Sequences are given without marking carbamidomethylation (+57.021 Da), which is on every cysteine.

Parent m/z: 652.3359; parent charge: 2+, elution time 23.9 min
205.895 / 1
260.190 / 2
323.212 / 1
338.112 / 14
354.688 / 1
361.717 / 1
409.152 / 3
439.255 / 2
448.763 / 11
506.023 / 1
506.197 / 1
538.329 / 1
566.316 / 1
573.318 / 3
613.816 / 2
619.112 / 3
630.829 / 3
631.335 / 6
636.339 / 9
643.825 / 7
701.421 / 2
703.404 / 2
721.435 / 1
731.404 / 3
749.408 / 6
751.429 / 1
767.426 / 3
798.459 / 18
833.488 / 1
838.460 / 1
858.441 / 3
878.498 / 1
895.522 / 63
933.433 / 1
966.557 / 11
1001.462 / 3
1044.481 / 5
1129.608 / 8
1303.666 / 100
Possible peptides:
- (+43.01)-MYAPPKPTDIK: 70%
Labelled peaks: 1303.666 p; 895.522 y8; 798.459 y7; 338.112 b2; 966.557 y9; 1129.608 y10; 643.825 p-NH3^2; 1044.481 b9; 573.318 y5; 409.152 b3; 701.421 y6; 439.255 y8-H2O^2; 260.190 y2; 878.498 y8-NH3; 506.197 b4

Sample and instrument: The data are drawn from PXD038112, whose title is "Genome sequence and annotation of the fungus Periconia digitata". Derived from Periconia digitata. Recorded for this sample: strain: Y3 (CNCM I-4278); material: mycelium. The digest was prepared with trypsin. MS/MS acquired on timsTOF Pro.